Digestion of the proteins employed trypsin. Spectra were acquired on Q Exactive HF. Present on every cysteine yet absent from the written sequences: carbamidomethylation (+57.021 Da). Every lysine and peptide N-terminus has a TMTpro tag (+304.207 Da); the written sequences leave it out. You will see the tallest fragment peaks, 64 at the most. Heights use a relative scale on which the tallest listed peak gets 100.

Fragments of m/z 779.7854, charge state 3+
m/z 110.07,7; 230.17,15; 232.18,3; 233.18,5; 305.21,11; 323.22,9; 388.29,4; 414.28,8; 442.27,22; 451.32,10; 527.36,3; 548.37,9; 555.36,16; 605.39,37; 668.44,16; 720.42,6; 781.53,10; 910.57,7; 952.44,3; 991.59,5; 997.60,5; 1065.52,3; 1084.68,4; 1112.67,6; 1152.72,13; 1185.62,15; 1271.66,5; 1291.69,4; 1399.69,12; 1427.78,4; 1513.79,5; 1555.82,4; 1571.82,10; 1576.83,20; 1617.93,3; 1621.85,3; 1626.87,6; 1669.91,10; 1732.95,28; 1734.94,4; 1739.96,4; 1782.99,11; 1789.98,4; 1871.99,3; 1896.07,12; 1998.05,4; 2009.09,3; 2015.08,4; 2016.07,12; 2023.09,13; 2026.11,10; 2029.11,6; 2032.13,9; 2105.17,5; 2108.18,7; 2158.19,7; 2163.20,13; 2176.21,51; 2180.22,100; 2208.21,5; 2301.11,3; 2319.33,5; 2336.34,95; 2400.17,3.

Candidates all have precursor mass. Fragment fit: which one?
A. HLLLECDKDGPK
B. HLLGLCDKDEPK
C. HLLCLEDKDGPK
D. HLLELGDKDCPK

Candidate A: HLLLECDKDGPK.

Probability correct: 99%
Identified fragments: immonium H 110.07, tag ion 305.21, a1 414.28, b1 442.27, y1 451.32, a2 527.36, y2 548.37, b2 555.36, y3 605.39, b3 668.44, y4 720.42, b4 781.53, b5 910.57, y5 1152.72, b7 1185.62, y7 1427.78, b8 1617.93, y9 1669.91, b9 1732.95, y10 1782.99, b10 1789.98, y11 1896.07